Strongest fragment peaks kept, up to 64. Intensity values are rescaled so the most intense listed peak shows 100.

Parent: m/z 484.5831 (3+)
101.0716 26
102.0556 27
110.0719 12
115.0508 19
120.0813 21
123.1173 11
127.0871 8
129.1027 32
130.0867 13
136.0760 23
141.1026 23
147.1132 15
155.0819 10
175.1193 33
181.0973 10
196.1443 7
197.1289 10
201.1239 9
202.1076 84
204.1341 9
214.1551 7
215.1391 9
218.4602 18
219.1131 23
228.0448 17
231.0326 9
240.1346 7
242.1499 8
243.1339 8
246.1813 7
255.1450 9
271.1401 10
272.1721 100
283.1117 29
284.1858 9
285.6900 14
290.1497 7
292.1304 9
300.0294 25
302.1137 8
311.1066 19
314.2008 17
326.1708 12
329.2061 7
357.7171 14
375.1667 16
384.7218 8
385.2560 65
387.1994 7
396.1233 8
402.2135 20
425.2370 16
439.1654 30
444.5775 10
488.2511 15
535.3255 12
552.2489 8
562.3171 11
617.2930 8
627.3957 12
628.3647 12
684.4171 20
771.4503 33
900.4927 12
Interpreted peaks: y1 175.1193; y2 272.1721; y3 385.2560; y4 627.3957; y4(2+) 314.2008; y5 684.4171; y6 771.4503; y7 900.4927; b2 311.1066; b3 439.1654; b4 552.2489; y2-17 255.1450; y9-18(2+) 562.3171; b3-64 375.1667; b4-64 488.2511; b5-64 617.2930; a2 283.1117; internal SGK(+114.04) 387.1994; immonium Q 101.0716; immonium E 102.0556; immonium Y 136.0760
Leading candidate: M(+15.99)YQLESGK(+114.04)LPR
Posterior probability: 99%
Alternative assignments: none in contention
Modified residues: oxidation on M1 and a diglycine remnant of ubiquitin on K8; Monoisotopic mass: 1450.7238 Da; Precursor error: +2.5 ppm; Bonds covered: 9 of 10; Species: Homo sapiens; Observed mass: 1450.727 Da; Stretches of unproven order: M1-Y2

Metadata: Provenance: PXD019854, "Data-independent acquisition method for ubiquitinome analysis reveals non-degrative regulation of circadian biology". Species of origin: Homo sapiens. Experimental condition: strain: U2OS; material: cells; treatment: MG132 (proteasome inhibitor); dose: 10 µM; time: 4 h; medium: DMEM with 10% fetal bovine serum; extract: diGly (K-ε-GG) antibody enrichment; fraction: pool P1. Cleaved with trypsin. Mass spectrometer: Q Exactive. Fragmentation method: HCD.